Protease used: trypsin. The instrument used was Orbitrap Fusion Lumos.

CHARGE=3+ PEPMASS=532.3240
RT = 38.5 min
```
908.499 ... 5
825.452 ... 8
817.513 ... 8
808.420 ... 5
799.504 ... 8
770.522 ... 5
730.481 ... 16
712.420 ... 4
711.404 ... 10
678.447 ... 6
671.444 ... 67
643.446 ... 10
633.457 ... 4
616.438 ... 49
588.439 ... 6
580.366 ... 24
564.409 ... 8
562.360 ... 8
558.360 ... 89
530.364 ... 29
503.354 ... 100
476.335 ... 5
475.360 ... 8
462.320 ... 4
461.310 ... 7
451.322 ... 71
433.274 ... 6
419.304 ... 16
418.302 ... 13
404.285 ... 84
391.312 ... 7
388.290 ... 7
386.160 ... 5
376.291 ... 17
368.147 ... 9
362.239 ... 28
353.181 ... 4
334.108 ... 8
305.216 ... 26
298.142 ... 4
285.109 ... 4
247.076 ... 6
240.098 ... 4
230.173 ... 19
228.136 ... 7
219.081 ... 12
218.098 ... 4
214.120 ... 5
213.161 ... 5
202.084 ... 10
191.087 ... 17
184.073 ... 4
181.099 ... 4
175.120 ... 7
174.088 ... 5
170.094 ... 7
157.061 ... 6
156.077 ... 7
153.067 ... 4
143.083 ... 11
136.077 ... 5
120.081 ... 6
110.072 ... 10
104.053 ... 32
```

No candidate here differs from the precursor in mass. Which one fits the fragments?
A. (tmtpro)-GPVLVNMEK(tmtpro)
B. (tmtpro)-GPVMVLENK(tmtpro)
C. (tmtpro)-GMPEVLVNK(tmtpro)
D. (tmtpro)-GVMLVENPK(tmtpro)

Select A ((tmtpro)-GPVLVNMEK(tmtpro)).

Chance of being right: 99%
Interpreted peaks:
- 104.053: M immonium
- 305.216: whole tag
- 362.239: b1
- 451.322: y1
- 530.364: a3
- 558.360: b3
- 562.360: y2-H2O
- 580.366: y2
- 643.446: a4
- 671.444: b4
- 711.404: y3
- 770.522: b5
- 808.420: y4-NH3
- 825.452: y4